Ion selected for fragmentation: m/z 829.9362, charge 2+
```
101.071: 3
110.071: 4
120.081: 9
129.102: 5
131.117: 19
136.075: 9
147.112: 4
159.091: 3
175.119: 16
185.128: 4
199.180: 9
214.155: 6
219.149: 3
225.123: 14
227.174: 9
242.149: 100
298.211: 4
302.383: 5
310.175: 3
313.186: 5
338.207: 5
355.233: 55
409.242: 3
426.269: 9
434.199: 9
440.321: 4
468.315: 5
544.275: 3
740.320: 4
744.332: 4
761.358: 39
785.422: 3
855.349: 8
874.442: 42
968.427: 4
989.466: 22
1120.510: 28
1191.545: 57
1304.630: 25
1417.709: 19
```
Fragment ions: 175.12 (y1+); 434.20 (y4+); 761.36 (y7+); 874.44 (y8+); 989.47 (y9+); 1120.51 (y10+); 1191.55 (y11+); 1304.63 (y12+); 1417.71 (y13+); 242.15 (b2+); 355.23 (b3+); 468.32 (b4+); 785.42 (b7+); 744.33 (y7-NH3+); 225.12 (b2-NH3+); 338.21 (b3-NH3+); 214.16 (a2+); 440.32 (a4+); 185.13 (int(IA)); 199.18 (int(LI-CO)); 227.17 (int(LI)); 298.21 (int(LIA)); 426.27 (int(QLIA)); 101.07 (immonium Q)
Call: LQLIAMDLPMVSGDR
Estimated probability: 0.99
PTMs: none
Chemical formula: C71H123N19O22S2
Explained intensity: 84%
Order taken from the database: L1-Q2, P9-V11, S12-D14

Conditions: Species in the dataset: Mus musculus and Rattus norvegicus. Brain or neuron membrane fractions solubilized in CL-91, affinity-purified, run briefly on SDS-PAGE, lanes cut in two sections, in-gel trypsin digest; nanoLC C18, acetic acid/acetonitrile gradient, Orbitrap Elite (CID top10) or Q Exactive HF-X (HCD top25), positive mode. The enzyme used for digestion was trypsin. Fragmentation type: HCD.